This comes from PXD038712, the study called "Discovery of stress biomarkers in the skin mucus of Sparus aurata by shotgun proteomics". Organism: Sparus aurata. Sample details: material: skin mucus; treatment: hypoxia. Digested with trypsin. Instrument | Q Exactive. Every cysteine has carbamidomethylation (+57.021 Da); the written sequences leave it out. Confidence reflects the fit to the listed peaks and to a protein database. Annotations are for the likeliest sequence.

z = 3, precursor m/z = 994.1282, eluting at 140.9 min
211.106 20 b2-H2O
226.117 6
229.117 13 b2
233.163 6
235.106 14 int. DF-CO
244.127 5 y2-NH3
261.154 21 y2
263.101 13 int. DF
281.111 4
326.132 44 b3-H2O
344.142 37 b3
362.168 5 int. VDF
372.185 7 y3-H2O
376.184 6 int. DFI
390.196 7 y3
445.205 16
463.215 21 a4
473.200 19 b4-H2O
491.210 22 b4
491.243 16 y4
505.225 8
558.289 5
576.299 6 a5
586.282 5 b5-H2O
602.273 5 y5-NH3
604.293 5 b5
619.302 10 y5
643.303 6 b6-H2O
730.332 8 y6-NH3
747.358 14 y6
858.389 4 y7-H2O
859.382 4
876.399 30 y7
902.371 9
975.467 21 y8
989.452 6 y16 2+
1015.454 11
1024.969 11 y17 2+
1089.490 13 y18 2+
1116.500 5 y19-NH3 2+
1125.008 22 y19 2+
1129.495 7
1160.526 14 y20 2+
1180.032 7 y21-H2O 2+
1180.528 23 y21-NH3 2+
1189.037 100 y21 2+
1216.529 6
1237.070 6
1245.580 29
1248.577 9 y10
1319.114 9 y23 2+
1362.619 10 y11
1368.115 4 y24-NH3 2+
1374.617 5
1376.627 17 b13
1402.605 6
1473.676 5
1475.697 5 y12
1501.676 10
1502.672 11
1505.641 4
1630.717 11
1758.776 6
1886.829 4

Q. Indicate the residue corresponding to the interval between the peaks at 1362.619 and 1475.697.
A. gap=113.078; residue=leucine or isoleucine (L/I); residue mass=113.084

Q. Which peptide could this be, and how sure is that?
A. EVDFIGAAEACRGEINSWVEQQTENK
Assignment confidence: 0.99

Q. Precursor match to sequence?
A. Calculated m/z: 994.1296; error: -1.4 ppm.

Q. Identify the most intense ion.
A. For m/z 1189.037, the assignment is y21 2+: the last 21 residues (GAAEACRGEINSWVEQQTENK), charge 2+.

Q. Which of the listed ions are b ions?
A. b2, b3, b4, b5 and b13.